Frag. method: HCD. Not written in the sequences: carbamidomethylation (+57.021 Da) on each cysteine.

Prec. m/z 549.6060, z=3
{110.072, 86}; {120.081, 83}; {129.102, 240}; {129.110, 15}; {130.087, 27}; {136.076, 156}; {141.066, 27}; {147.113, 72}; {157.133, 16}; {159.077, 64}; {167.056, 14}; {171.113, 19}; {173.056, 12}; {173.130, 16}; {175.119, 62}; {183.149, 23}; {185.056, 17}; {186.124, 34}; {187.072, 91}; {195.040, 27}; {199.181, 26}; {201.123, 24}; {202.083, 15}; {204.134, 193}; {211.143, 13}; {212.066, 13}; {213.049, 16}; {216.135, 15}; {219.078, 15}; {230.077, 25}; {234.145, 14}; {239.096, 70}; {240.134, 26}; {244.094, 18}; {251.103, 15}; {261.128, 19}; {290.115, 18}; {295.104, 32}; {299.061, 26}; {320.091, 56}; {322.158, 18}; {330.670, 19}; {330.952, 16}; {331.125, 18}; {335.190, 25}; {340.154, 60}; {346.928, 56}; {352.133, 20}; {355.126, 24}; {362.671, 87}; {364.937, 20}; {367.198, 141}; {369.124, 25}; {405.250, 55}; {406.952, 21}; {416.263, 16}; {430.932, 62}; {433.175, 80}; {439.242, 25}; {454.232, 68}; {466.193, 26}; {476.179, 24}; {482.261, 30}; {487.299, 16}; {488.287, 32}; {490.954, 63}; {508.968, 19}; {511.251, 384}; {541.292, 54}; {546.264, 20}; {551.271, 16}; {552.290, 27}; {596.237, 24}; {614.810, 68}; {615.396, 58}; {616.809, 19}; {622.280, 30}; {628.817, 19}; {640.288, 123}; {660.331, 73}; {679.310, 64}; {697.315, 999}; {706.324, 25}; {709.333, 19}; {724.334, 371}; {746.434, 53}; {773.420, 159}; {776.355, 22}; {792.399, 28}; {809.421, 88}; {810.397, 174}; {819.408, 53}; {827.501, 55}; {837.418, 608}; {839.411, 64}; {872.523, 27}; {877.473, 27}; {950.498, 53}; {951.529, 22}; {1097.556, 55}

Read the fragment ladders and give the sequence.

Precursor record: m/z 549.6060 | charge 3+ | neutral mass 1645.796 Da.

y series | from C-terminus | start H2O + H+ (19.018):
y1 147.113: +128.095 = K
y2 204.134: +57.021 = G
y3 367.198: +163.064 = Y
y4 454.232: +87.034 = S
y5 511.251: +57.019 = G
y6 640.288: +129.037 = E
y7 697.315: +57.027 = G
y8 810.397: +113.082 = L/I
Delta mass, final y ion to intact peptide (MH+): 836.41 = residues left unassigned

b series, N-terminal residue first, counted from a proton (1.007):
b 405.250: +404.243 = residues left unassigned
b 552.290: +147.040 = M(+15.99)
b 724.334: +172.044 = a mass that would fit D + G
b 837.418: +113.084 = L/I
b 950.498: +113.080 = L/I

Combined: {404.243}M[+15.9949]{172.044}LLGEGSYGK. These steps give only the mass of each gap. Read L as L or I.

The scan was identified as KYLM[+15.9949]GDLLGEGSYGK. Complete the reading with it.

KYL accounts for the 404.243 gap (calc. 404.242).
GD accounts for the 172.044 gap (calc. 172.048).
Total: 1645.802 Da calculated, 1645.796 Da from the precursor.

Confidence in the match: firm, 99%
Labelled peaks:
- y1, 147.11
- y2, 204.13
- y3, 367.20
- y4, 454.23
- y5, 511.25
- y6, 640.29
- y7, 697.32
- y8, 810.40
- b3, 405.25
- b4, 552.29
- b6, 724.33
- b6 2+, 362.67
- b7, 837.42
- b8, 950.50
- y1-H2O, 129.10
- y1-NH3, 130.09
- y2-H2O, 186.12
- y6-H2O, 622.28
- y7-H2O, 679.31
- y7-H2O 2+, 340.15
- b4-CH4SO, 488.29
- b6-CH4SO, 660.33
- b6-H2O, 706.32
- b7-CH4SO, 773.42
- b7-H2O, 819.41
- a7, 809.42
- internal GE-CO, 159.08
- internal LG, 171.11
- internal GD, 173.06
- internal GE, 187.07
- internal GEG, 244.09
- internal SY, 251.10
- internal LM[+15.9949], 261.13
- internal M[+15.9949]GD, 320.09
- internal GEGS, 331.13
- internal LM[+15.9949]GD, 433.18
- Imm-Y, 136.08